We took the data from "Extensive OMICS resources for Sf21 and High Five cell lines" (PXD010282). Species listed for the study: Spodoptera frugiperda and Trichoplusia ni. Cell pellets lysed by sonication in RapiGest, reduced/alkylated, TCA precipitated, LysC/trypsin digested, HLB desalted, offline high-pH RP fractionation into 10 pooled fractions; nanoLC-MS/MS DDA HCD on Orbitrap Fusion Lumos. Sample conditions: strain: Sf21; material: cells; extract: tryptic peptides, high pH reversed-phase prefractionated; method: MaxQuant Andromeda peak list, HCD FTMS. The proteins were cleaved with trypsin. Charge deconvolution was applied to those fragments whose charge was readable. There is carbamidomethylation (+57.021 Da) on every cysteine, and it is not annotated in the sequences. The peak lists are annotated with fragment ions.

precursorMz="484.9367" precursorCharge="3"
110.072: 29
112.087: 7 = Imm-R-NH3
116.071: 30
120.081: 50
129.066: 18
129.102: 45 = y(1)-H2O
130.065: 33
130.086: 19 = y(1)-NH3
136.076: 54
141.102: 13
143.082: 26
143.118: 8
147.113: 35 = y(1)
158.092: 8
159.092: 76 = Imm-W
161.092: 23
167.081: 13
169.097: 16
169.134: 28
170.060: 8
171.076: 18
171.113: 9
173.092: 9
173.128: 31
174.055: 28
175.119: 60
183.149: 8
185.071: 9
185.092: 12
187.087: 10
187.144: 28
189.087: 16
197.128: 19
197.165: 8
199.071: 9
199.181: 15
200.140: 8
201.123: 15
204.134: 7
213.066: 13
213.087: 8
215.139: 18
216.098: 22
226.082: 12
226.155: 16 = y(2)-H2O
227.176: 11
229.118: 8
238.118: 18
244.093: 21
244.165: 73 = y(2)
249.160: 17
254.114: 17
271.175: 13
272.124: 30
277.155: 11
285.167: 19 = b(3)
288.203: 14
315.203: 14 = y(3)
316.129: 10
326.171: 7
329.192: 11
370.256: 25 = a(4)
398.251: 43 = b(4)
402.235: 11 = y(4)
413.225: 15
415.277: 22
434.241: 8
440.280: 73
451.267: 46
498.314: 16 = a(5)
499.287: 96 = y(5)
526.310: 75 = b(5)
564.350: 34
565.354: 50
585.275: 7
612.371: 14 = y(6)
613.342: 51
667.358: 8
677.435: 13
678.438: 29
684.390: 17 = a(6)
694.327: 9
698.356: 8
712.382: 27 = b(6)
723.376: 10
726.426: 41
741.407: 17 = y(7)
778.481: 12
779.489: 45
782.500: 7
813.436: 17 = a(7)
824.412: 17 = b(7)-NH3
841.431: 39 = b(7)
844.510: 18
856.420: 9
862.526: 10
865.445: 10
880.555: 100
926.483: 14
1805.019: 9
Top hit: RGAIQWEIPSAPK, firm
Modifications: none; Error: -0.2 ppm; Explained intensity: 31%; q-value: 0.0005; Residues whose order the peaks leave open: R1-A3